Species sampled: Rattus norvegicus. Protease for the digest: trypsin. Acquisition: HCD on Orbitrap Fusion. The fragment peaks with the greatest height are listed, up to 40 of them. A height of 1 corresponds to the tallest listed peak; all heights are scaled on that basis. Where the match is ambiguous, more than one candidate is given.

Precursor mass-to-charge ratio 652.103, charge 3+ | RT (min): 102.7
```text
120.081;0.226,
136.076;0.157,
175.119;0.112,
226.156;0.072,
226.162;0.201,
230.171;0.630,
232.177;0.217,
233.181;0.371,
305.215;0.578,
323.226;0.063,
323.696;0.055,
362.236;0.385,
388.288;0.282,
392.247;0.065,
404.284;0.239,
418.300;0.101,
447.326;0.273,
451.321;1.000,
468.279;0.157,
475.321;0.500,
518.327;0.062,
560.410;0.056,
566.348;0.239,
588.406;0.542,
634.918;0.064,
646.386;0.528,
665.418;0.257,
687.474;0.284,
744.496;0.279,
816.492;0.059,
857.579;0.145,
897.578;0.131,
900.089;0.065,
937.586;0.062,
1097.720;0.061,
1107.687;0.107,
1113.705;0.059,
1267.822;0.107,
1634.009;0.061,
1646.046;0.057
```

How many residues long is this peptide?
Residues: 10.

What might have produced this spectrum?
(tmtpro)-GILVGIK(tmtpro)VDK(tmtpro), 99%

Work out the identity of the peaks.
mz,ion
226.162,y1++
305.215,intact tag
362.236,b1
447.326,a2
451.321,y1
475.321,b2
560.410,a3
566.348,y2
588.406,b3
665.418,y3
687.474,b4
744.496,b5
857.579,b6
1097.720,y4
1267.822,y6

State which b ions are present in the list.
b1, b2, b3, b4, b5 and b6.

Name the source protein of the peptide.
Fructose-bisphosphate aldolase C (Aldoc, P09117), residues 102 to 111.

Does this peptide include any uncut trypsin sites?
1 altogether: after K7.